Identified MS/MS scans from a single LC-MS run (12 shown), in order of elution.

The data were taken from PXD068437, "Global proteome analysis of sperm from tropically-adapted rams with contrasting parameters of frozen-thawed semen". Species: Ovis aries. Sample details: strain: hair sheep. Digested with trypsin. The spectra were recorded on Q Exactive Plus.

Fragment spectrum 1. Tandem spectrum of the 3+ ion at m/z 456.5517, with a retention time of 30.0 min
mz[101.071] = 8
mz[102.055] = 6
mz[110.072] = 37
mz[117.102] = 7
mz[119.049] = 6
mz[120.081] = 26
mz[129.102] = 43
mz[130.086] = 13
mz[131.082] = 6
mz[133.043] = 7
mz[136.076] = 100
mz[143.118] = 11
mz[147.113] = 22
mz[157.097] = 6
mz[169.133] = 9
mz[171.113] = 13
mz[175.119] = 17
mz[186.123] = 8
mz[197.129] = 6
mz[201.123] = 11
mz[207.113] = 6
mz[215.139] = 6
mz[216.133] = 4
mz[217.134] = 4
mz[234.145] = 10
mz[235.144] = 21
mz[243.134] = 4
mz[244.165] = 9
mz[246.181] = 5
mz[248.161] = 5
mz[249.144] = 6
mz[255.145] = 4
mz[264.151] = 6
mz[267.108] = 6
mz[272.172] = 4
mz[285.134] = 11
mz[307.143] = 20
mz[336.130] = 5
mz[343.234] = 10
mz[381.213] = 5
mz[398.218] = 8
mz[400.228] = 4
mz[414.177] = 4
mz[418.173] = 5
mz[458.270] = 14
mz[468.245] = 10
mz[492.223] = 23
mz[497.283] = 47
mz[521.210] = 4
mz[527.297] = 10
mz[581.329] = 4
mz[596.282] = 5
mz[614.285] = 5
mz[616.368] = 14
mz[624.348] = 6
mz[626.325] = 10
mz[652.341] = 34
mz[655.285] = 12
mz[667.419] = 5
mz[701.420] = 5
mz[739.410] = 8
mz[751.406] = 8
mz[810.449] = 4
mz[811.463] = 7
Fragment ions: 147.113 (y1 +K) | 307.143 (y2 +C[Carbamidomethyl]) | 492.223 (y4 +GQ) | 655.285 (y5 +Y) | 398.218 (b3 +IFH) | 129.102 (y1-H2O) | 130.086 (y1-NH3) | 418.173 (y3-NH3) | 596.282 (b5-H2O) | 414.177 (internal FHE) | 101.071 (Imm-Q) | 102.055 (Imm-E) | 110.072 (Imm-H) | 120.081 (Imm-F) | 133.043 (Imm-C(cam)) | 136.076 (Imm-Y)
Rank 1: IFHESVYGQC[Carbamidomethyl]K - 0.95
Monoisotopic mass: 1366.6340 Da
Error: -0.5 ppm
From protein: Cystatin fetuin-B-type domain-containing protein (JEQ12_001512, A0A6P3E512)
Organism: Ovis aries
Probably mixed in: VAIEPGAPR [z=2] - 171.113 (b2) | 175.119 (y1) | 272.172 (y2) | 400.228 (y4) | 497.283 (y5) | 626.325 (y6) | 739.410 (y7) | 810.449 (y8)

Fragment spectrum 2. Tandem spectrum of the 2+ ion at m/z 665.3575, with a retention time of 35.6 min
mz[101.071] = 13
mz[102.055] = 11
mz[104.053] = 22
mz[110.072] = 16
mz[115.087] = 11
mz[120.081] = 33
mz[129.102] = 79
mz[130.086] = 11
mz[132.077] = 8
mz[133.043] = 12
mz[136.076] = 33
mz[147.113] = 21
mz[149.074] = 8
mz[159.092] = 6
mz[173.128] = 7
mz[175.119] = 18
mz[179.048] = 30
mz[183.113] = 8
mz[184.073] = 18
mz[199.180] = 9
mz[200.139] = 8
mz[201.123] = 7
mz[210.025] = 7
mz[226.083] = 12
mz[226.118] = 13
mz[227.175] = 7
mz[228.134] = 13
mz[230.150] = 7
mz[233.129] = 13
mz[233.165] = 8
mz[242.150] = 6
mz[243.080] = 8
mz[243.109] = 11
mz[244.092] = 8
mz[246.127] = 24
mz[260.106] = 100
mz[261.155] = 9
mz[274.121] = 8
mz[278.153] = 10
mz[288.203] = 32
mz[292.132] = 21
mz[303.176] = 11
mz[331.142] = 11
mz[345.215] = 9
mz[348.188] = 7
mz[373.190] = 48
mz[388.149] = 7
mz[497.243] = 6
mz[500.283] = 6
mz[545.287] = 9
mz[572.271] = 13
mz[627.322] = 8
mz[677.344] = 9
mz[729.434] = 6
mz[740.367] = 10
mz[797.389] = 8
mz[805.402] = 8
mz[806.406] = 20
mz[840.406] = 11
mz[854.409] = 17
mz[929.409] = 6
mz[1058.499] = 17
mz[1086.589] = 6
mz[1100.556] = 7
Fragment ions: 147.113 (y1 +K) | 261.155 (y2 +N) | 348.188 (y3 +S) | 677.344 (y6 +SEL) | 840.406 (y7 +Y) | 1100.556 (y9 +FL) | 230.150 (b2 +KT) | 129.102 (y1-H2O) | 130.086 (y1-NH3) | 102.055 (Imm-E) | 120.081 (Imm-F) | 136.076 (Imm-Y)
Rank 1: KTFLYSELSNK - 0.99
Monoisotopic mass: 1328.6976 Da
Error: +2.1 ppm
From protein: Uncharacterized protein (JEQ12_019975, A0A6P3TAY9)
Organism: Ovis aries
Probably mixed in: C[Carbamidomethyl]LGFGGPAGPDAGR [z=2] - 175.119 (y1) | 274.121 (b2) | 303.176 (y3) | 331.142 (b3) | 740.367 (y8) | 797.389 (y9) | 854.409 (y10) | 1058.499 (y12)

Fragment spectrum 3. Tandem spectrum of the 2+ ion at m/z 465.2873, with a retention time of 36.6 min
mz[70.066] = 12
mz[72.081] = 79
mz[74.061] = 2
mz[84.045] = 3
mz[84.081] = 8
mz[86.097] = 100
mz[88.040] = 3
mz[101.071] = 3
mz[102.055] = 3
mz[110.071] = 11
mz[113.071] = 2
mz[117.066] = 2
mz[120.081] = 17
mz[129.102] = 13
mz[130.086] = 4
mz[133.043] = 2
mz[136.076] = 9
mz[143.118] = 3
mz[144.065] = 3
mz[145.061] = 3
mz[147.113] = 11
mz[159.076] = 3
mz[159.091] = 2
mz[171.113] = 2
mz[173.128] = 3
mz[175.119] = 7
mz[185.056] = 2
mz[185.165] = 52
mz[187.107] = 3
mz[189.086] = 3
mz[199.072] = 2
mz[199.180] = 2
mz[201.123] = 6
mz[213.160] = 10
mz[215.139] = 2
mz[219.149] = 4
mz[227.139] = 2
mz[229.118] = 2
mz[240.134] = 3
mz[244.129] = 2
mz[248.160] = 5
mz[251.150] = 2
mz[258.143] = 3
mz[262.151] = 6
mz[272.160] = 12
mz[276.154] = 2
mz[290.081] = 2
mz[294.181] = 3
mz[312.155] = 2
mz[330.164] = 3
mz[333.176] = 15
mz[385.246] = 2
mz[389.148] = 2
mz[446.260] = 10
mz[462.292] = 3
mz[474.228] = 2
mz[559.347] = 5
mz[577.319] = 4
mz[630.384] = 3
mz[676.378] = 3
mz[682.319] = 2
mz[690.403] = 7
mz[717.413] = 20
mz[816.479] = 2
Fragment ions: 147.113 (y1 +K) | 276.154 (y2 +E) | 333.176 (y3 +G) | 446.260 (y4 +L) | 559.347 (y5 +L) | 630.384 (y6 +A) | 717.413 (y7 +S) | 816.479 (y8 +V) | 213.160 (b2 +LV) | 129.102 (y1-H2O) | 130.086 (y1-NH3) | 258.143 (y2-H2O) | 185.165 (a2) | 143.118 (internal LG-CO) | 159.076 (internal SA) | 171.113 (internal LG) | 187.107 (internal VS) | 272.160 (internal SAL) | 385.246 (internal SALL) | 72.081 (Imm-V) | 84.045 (Imm-E-H2O) | 84.081 (Imm-K-NH3) | 86.097 (Imm-L/I) | 102.055 (Imm-E)
Rank 1: LVSALLGEK - 0.99
Monoisotopic mass: 928.5593 Da
Error: +0.8 ppm
From protein: Uncharacterized protein (JEQ12_019975, A0A6P3TAY9)
Organism: Ovis aries

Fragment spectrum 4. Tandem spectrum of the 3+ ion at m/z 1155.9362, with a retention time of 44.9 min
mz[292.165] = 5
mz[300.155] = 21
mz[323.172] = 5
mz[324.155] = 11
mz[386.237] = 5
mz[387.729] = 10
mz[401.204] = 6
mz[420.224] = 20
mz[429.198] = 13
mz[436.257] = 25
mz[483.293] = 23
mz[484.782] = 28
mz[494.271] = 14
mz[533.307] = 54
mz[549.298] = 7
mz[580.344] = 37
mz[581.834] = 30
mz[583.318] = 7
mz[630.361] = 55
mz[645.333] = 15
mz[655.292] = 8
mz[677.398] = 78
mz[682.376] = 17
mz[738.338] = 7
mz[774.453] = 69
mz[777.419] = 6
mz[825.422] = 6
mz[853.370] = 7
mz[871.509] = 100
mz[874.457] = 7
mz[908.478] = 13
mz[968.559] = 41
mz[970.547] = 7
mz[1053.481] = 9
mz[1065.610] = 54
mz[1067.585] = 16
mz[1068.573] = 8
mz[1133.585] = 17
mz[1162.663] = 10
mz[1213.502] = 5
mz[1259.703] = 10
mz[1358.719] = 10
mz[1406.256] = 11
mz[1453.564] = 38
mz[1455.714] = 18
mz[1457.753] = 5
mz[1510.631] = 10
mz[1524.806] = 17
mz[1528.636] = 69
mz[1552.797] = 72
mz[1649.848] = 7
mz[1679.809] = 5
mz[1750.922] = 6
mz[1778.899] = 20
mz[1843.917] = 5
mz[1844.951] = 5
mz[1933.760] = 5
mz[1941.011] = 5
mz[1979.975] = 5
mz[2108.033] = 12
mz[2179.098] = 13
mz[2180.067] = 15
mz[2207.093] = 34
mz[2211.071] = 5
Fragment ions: 386.237 (y4) | 483.293 (y5 +P) | 580.344 (y6 +P) | 677.398 (y7 +P) | 774.453 (y8 +P) | 387.729 (y8²⁺) | 871.509 (y9 +P) | 436.257 (y9²⁺) | 968.559 (y10 +P) | 484.782 (y10²⁺) | 1065.610 (y11 +P) | 533.307 (y11²⁺) | 1162.663 (y12 +P) | 581.834 (y12²⁺) | 1259.703 (y13 +P) | 630.361 (y13²⁺) | 1406.256 (y27²⁺) | 300.155 (b3 +VEA) | 429.198 (b4 +E) | 655.292 (b6 +PE) | 2108.033 (b19) | 2207.093 (b20 +V) | 401.204 (a4) | 2179.098 (a20) | 292.165 (internal PPP) | 323.172 (internal PPQ) | 324.155 (internal PEP) | 420.224 (internal PPPQ) | 645.333 (internal PPPQPQ) | 682.376 (internal PVKEEV)
Rank 1: VEAEPEPPPQPQPEPVKEEVPPPPPPPPPPAAK - 0.90
Monoisotopic mass: 3464.7868 Da
Error: -0.0 ppm
From protein: Glyceraldehyde-3-phosphate dehydrogenase (JEQ12_005215, A0A6P7EQ24)
Organism: Ovis aries

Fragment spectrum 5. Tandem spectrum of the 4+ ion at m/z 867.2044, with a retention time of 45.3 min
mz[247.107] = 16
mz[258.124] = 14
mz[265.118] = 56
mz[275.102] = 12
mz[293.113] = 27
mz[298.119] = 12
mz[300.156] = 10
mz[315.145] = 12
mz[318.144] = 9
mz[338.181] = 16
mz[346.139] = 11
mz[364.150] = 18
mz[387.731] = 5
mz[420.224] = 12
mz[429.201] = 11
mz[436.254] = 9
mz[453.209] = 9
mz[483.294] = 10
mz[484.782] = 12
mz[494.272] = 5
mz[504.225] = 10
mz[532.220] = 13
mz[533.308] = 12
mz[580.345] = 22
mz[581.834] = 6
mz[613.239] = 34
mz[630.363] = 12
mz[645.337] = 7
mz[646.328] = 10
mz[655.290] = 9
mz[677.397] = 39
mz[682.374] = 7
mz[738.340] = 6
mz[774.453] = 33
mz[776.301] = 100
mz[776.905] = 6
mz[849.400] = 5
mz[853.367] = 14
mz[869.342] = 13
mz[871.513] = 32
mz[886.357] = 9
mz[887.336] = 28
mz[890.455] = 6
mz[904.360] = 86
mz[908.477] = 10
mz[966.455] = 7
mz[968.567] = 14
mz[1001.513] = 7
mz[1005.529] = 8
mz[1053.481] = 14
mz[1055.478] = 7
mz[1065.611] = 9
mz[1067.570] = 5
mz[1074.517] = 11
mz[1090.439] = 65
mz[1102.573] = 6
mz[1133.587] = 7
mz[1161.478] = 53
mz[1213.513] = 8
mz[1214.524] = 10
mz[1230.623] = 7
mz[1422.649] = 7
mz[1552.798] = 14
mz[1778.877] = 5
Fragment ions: 483.294 (y5) | 580.345 (y6 +P) | 677.397 (y7 +P) | 774.453 (y8 +P) | 387.731 (y8²⁺) | 871.513 (y9 +P) | 436.254 (y9²⁺) | 968.567 (y10 +P) | 484.782 (y10²⁺) | 1065.611 (y11 +P) | 533.308 (y11²⁺) | 581.834 (y12²⁺ +P) | 630.363 (y13²⁺ +P) | 300.156 (b3 +VEA) | 429.201 (b4 +E) | 655.290 (b6 +PE) | 849.400 (b8 +PP) | 1074.517 (b10 +PQ) | 420.224 (internal PPPQ) | 645.337 (internal PPPQPQ) | 682.374 (internal PVKEEV)
Rank 1: VEAEPEPPPQPQPEPVKEEVPPPPPPPPPPAAK - 0.90
Monoisotopic mass: 3464.7868 Da
Error: +0.5 ppm
From protein: Glyceraldehyde-3-phosphate dehydrogenase (JEQ12_005215, A0A6P7EQ24)
Organism: Ovis aries

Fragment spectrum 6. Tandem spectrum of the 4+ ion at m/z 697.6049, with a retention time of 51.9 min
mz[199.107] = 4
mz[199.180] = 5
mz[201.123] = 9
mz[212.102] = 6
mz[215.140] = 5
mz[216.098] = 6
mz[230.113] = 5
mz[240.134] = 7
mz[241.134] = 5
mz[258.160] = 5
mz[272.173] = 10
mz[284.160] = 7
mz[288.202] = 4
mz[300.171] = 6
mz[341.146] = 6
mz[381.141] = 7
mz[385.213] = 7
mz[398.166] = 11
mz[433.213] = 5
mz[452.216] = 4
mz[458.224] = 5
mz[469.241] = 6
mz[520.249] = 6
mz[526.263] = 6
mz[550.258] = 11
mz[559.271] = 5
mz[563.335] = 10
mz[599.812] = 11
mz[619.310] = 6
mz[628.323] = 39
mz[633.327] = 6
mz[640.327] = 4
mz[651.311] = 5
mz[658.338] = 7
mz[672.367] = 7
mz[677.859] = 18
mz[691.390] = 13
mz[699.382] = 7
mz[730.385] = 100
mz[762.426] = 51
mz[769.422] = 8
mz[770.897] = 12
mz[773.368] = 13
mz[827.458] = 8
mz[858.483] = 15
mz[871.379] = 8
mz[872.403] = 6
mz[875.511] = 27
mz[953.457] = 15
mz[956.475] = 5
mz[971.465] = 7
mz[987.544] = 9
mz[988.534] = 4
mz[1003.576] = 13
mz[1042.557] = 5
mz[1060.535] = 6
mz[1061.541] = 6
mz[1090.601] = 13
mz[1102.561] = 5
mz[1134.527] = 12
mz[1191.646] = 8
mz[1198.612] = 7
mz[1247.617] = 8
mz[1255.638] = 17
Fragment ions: 433.213 (y4) | 520.249 (y5 +S) | 633.327 (y6 +L) | 730.385 (y7 +P) | 858.483 (y8 +K) | 1198.612 (y11 +PNE) | 599.812 (y11²⁺) | 1255.638 (y12 +G) | 628.323 (y12²⁺) | 677.859 (y13²⁺ +V) | 770.897 (y14²⁺ +W) | 458.224 (b4) | 559.271 (b5 +T) | 658.338 (b6 +V) | 773.368 (b7 +D) | 971.465 (b9 +PT) | 1134.527 (b10 +Y) | 1247.617 (b11 +L) | 619.310 (y12-H2O²⁺) | 640.327 (b6-H2O) | 953.457 (b9-H2O) | 956.475 (b17-H2O²⁺) | 199.107 (internal PT) | 201.123 (internal TV) | 212.102 (internal PN) | 272.173 (internal LW-CO) | 300.171 (internal LW) | 341.146 (internal PNE) | 398.166 (internal GPNE) | 469.241 (internal PNEK)
Rank 1: AEKETVDPTYLWVGPNEKPLSGSNR - 0.99
Monoisotopic mass: 2786.3875 Da
Error: +1.1 ppm

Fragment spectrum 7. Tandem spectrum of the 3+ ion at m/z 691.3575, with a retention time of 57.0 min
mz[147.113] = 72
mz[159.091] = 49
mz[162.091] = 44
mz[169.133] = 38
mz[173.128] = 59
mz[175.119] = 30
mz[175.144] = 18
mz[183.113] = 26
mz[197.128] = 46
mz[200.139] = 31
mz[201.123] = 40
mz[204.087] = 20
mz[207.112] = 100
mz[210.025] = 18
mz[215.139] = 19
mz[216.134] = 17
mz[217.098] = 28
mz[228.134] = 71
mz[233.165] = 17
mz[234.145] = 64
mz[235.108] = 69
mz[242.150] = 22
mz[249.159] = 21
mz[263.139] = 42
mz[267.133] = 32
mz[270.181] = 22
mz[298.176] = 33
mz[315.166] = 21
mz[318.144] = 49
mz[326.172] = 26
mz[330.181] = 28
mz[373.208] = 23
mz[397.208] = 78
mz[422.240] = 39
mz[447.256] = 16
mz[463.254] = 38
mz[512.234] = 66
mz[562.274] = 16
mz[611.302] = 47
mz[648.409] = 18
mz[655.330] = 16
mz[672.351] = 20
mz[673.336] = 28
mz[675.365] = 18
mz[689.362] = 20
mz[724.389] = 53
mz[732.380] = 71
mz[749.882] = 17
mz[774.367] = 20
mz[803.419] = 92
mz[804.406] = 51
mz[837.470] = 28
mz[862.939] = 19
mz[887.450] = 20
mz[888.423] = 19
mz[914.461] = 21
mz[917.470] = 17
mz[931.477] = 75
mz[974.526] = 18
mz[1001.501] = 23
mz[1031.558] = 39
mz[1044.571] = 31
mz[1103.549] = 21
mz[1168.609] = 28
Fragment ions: 147.113 (y1 +K) | 234.145 (y2 +S) | 397.208 (y3 +Y) | 512.234 (y4 +D) | 611.302 (y5 +V) | 724.389 (y6 +L) | 837.470 (y7 +I) | 974.526 (y8 +H) | 1031.558 (y9 +G) | 1168.609 (y10 +H) | 862.939 (y15²⁺) | 235.108 (b2 +FS) | 689.362 (b6) | 216.134 (y2-H2O) | 217.098 (b2-H2O) | 330.181 (b3-H2O) | 207.112 (a2) | 315.166 (internal SLN)
Rank 1: FSLNLNTNHGHILVDYSK - 0.99
Monoisotopic mass: 2071.0487 Da
Error: +1.0 ppm

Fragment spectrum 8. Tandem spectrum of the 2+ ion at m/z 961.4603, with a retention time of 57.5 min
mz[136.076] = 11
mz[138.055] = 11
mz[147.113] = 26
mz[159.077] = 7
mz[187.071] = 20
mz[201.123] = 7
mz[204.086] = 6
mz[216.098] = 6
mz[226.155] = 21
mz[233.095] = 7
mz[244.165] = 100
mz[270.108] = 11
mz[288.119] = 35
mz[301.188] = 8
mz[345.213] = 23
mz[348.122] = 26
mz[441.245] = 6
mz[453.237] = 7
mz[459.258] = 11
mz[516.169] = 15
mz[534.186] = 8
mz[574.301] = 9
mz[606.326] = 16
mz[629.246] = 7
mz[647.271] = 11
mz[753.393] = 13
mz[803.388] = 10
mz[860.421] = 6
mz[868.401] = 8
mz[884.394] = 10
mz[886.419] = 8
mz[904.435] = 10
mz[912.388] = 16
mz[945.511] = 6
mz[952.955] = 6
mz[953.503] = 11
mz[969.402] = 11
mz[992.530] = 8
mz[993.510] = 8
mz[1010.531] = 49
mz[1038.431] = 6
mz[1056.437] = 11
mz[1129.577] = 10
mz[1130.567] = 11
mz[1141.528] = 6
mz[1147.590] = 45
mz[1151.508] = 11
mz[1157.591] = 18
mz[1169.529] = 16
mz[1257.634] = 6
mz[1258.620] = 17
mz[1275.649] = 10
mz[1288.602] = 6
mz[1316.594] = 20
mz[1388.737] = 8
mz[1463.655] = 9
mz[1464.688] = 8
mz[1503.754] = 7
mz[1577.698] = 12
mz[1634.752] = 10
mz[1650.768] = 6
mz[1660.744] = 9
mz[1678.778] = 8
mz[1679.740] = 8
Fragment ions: 147.113 (y1 +K) | 244.165 (y2 +P) | 345.213 (y3 +T) | 459.258 (y4 +N) | 606.326 (y5 +F) | 753.393 (y6 +F) | 953.503 (y8 +SL) | 1010.531 (y9 +G) | 1147.590 (y10 +H) | 574.301 (y10²⁺) | 1275.649 (y11 +Q) | 1388.737 (y12 +L) | 1503.754 (y13 +D) | 187.071 (b2 +GE) | 288.119 (b3 +T) | 534.186 (b5 +MD) | 647.271 (b6 +L) | 912.388 (b8 +QH) | 969.402 (b9 +G) | 1056.437 (b10 +S) | 1169.529 (b11 +L) | 1316.594 (b12 +F) | 1463.655 (b13 +F) | 1577.698 (b14 +N) | 226.155 (y2-H2O) | 441.245 (y4-H2O) | 993.510 (y9-NH3) | 1129.577 (y10-H2O) | 1130.567 (y10-NH3) | 1257.634 (y11-H2O) | 1258.620 (y11-NH3) | 270.108 (b3-H2O) | 1038.431 (b10-H2O) | 1151.508 (b11-H2O) | 1660.744 (b15-H2O) | 159.077 (a2) | 884.394 (a8) | 1141.528 (a11) | 1288.602 (a12) | 201.123 (internal SL) | 216.098 (internal NT) | 233.095 (internal TM) | 348.122 (internal TMD)
Rank 1: GETMDLQHGSLFFNTPK - 0.99
Monoisotopic mass: 1920.9040 Da
Error: +1.1 ppm

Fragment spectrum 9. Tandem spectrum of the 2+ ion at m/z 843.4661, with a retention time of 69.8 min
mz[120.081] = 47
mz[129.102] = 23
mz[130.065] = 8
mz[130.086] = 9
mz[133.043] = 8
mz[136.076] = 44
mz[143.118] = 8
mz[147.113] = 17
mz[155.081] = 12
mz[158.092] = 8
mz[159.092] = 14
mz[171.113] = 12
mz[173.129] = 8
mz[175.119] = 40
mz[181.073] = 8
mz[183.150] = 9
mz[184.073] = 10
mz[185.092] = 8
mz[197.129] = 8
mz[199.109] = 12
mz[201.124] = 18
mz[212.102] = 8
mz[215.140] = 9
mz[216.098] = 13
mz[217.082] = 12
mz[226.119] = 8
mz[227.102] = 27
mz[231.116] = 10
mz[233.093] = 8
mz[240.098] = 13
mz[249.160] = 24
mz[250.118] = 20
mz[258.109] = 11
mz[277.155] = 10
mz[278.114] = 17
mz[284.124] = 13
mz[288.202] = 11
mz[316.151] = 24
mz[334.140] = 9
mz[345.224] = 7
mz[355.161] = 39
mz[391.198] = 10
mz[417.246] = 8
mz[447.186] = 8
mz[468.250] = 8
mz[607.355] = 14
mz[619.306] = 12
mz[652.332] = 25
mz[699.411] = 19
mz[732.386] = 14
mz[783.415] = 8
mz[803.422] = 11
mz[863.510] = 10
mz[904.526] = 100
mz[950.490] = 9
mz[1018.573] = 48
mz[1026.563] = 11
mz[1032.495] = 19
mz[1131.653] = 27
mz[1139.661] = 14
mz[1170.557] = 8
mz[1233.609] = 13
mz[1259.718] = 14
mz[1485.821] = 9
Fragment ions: 175.119 (y1 +R) | 288.202 (y2 +L) | 345.224 (y3 +G) | 607.355 (y5 +YV) | 904.526 (y8 +PSI) | 1018.573 (y9 +N) | 1131.653 (y10 +L) | 1259.718 (y11 +Q) | 1485.821 (y13 +PE) | 201.124 (b2 +LS) | 158.092 (y1-NH3) | 173.129 (a2) | 355.161 (internal PEQ) | 136.076 (Imm-Y)
Rank 1: LSPEQLNPSIYVGLR - 0.99
Monoisotopic mass: 1684.9148 Da
Error: +1.7 ppm
From protein: Transcobalamin 2 (TCN2, A0AC11BVA8)
Organism: Ovis aries

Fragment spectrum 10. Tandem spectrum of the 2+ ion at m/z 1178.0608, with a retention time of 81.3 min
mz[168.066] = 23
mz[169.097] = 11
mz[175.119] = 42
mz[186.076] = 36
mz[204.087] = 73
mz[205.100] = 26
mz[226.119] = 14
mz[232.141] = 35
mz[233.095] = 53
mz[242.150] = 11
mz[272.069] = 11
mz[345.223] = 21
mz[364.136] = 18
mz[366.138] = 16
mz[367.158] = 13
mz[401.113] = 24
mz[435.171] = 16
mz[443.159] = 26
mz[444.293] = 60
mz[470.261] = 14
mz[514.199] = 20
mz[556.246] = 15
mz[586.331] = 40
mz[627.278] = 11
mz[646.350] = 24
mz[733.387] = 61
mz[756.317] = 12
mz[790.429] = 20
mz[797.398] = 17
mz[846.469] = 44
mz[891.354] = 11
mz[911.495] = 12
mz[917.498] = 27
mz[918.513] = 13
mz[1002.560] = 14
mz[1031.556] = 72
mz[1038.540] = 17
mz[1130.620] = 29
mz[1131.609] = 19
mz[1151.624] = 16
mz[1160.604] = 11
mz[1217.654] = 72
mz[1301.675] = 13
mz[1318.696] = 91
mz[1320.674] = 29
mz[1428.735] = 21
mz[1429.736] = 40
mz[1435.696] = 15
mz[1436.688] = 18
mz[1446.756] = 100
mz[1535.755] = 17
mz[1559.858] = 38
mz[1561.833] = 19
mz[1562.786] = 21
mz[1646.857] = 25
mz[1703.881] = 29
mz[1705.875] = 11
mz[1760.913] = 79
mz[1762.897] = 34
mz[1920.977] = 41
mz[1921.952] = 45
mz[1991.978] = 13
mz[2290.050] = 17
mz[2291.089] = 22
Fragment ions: 175.119 (y1 +R) | 232.141 (y2 +G) | 345.223 (y3 +L) | 444.293 (y4 +V) | 646.350 (y6 +SD) | 733.387 (y7 +S) | 846.469 (y8 +L) | 917.498 (y9 +A) | 1031.556 (y10 +N) | 1130.620 (y11 +V) | 1217.654 (y12 +S) | 1318.696 (y13 +T) | 1446.756 (y14 +Q) | 1559.858 (y15 +I) | 1646.857 (y16 +S) | 1703.881 (y17 +G) | 1760.913 (y18 +G) | 1920.977 (y19 +C[Carbamidomethyl]) | 1991.978 (y20 +A) | 233.095 (b2 +TM) | 364.136 (b3 +M) | 435.171 (b4 +A) | 1301.675 (y13-NH3) | 1428.735 (y14-H2O) | 1429.736 (y14-NH3) | 891.354 (b9-H2O) | 205.100 (a2) | 242.150 (internal IQ)
Rank 1: TMMAC[Carbamidomethyl]GGSIQTSVNALSSDVLGR - 0.99
Monoisotopic mass: 2354.1029 Da
Error: +1.8 ppm
From protein: Chaperonin containing TCP1 subunit 7 (CCT7, A0AC11B8S7)
Organism: Ovis aries

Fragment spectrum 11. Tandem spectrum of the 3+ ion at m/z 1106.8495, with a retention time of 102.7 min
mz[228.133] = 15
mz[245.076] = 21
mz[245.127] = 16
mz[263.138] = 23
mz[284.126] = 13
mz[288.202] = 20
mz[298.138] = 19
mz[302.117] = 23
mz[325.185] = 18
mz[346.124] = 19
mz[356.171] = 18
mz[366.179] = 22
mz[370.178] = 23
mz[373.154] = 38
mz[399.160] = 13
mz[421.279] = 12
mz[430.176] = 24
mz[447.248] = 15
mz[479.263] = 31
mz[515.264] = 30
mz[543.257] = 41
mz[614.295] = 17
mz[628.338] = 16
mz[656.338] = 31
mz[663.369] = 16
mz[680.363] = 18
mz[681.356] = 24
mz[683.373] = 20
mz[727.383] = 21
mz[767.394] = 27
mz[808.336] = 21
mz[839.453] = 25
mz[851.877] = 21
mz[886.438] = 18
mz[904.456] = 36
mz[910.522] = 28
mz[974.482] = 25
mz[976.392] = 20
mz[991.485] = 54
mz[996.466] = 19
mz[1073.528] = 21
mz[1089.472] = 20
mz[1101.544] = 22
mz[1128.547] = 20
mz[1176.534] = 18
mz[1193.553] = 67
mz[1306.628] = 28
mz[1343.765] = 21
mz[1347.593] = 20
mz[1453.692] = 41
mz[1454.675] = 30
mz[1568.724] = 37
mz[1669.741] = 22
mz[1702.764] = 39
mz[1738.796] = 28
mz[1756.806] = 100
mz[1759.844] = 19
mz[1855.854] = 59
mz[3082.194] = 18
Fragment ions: 680.363 (y6) | 767.394 (y7 +S) | 904.456 (y8 +H) | 1193.553 (y11 +SDS) | 1306.628 (y12 +L) | 1453.692 (y13 +F) | 1568.724 (y14 +D) | 1756.806 (y16 +ST) | 1855.854 (y17 +V) | 302.117 (b3 +GPM[Oxidation]) | 373.154 (b4 +A) | 430.176 (b5 +G) | 543.257 (b6 +I) | 656.338 (b7 +L) | 727.383 (b8 +A) | 991.485 (b10 +YT) | 886.438 (y8-H2O) | 1089.472 (y10-NH3) | 1176.534 (y11-NH3) | 1738.796 (y16-H2O) | 366.179 (b5-CH4SO) | 479.263 (b6-CH4SO) | 515.264 (a6) | 245.076 (internal ED) | 346.124 (internal TED) | 399.160 (internal SHSS)
Rank 1: GPM[Oxidation]AGILAYTEDEVVSTDFLSDSHSSIFDAK - 0.98
Monoisotopic mass: 3317.5286 Da
Error: -0.6 ppm

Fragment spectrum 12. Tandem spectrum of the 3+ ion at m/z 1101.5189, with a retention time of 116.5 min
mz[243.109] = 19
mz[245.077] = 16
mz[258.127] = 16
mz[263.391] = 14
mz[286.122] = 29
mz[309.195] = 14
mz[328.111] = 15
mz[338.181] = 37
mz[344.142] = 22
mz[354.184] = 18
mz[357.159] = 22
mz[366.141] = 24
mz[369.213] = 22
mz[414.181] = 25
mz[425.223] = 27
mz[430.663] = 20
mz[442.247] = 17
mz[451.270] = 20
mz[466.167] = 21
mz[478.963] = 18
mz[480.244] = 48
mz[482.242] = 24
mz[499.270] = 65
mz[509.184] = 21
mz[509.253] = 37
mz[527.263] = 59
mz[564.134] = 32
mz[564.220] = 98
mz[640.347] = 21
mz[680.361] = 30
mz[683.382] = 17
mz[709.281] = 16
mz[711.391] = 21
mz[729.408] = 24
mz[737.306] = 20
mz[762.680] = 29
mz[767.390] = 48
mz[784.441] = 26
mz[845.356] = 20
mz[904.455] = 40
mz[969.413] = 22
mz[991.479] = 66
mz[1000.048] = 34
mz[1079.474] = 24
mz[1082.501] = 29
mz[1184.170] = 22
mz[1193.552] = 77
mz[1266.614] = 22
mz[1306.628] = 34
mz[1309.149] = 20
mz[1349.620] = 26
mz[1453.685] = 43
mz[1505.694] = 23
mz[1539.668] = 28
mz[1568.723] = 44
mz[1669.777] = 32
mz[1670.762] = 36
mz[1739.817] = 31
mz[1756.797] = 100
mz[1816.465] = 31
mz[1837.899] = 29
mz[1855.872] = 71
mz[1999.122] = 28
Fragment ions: 480.244 (y4) | 680.361 (y6 +SI) | 767.390 (y7 +S) | 904.455 (y8 +H) | 991.479 (y9 +S) | 1193.552 (y11 +SD) | 1306.628 (y12 +L) | 1453.685 (y13 +F) | 1568.723 (y14 +D) | 1669.777 (y15 +T) | 1756.797 (y16 +S) | 1855.872 (y17 +V) | 286.122 (b3 +GPM) | 357.159 (b4 +A) | 414.181 (b5 +G) | 527.263 (b6 +I) | 640.347 (b7 +L) | 711.391 (b8 +A) | 509.253 (b6-H2O) | 258.127 (a3) | 499.270 (a6) | 245.077 (internal ED) | 344.142 (internal DEV) | 509.184 (internal YTED)
Rank 1: GPMAGILAYTEDEVVSTDFLSDSHSSIFDAK - 0.99
Monoisotopic mass: 3301.5337 Da
Error: +0.4 ppm